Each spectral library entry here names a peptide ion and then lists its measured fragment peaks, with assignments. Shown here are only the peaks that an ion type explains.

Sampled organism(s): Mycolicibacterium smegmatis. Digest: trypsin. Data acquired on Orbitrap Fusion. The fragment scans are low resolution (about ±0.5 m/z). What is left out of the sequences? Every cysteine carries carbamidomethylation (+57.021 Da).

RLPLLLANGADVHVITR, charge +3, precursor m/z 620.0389
1152.76=36 "y11"
1134.68=100 "b11"
1081.54=30 "y10"
839.43=33 "y7"
625.27=64 "y5"
593.49=71 "b5"
480.32=61 "b4"
389.24=40 "y3"
313.27=80 "y5^2"
297.19=49 "b5^2"
157.02=51 "y1-H2O"
Confidence in the match: 0.99

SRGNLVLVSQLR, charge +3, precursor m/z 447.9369
741.50=8 "b7 M+1"
740.53=23 "b7"
716.51=30 "y6 M+1"
715.41=66 "y6"
698.45=10 "y6-NH3"
628.39=11 "b6 M+1"
627.40=43 "b6"
603.49=22 "y5 M+1"
602.43=64 "y5"
529.24=23 "b5 M+1"
528.29=100 "b5"
504.28=15 "y4 M+1"
503.31=61 "y4"
500.34=64 "a5"
416.23=20 "y3"
415.22=42 "b4"
361.97=27 "b7-H2O^2"
288.27=14 "y2"
271.21=16 "y2-NH3"
227.10=8 "b2-NH3"
216.12=19 "a2"
175.11=37 "y1"
157.08=6 "y1-H2O"
Confidence in the match: 0.99

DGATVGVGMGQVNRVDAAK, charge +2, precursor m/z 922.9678
1402.73=51 "y14 M+1"
1401.73=63 "y14"
1245.70=100 "y12"
1188.63=30 "y11"
1057.66=28 "y10"
1000.69=21 "y9"
914.28=67 "prec-H2O^2"
801.52=43 "y16^2"
701.44=31 "y14^2"
582.30=34 "b7-H2O"
483.26=30 "b6-H2O"
426.18=26 "b5-H2O"
416.22=26 "a5"
345.15=63 "b4"
327.14=97 "b4-H2O"
289.25=36 "y3"
244.17=40 "b3"
218.27=37 "y2"
173.06=35 "b2"
147.05=47 "y1"
Confidence in the match: 0.99

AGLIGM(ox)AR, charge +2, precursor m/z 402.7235
733.38=12 "y7"
612.38=9 "b7-H2O"
563.33=60 "y5"
451.21=12 "y4 M+1"
450.19=100 "y4"
393.27=9 "y3"
246.24=17 "y2"
242.18=26 "b3"
229.11=25 "y2-NH3"
214.17=4 "a3"
175.12=64 "y1"
158.07=23 "y1-NH3"
157.12=4 "y1-H2O"
129.02=13 "b2"
Confidence in the match: 0.98

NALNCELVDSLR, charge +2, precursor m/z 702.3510
1218.64=55 "y10"
1106.55=30 "y9 M+1"
1105.64=100 "y9"
992.31=31 "y8 M+1"
991.41=71 "y8"
831.57=54 "y7"
693.22=25 "prec-H2O^2"
589.37=55 "y5"
490.35=59 "y4"
375.27=81 "y3"
299.17=71 "b3"
282.20=24 "b3-NH3"
281.18=17 "b3-H2O"
186.14=58 "b2"
175.06=70 "y1"
169.11=20 "b2-NH3"
158.08=72 "a2"
157.09=21 "y1-H2O"
Confidence in the match: 0.99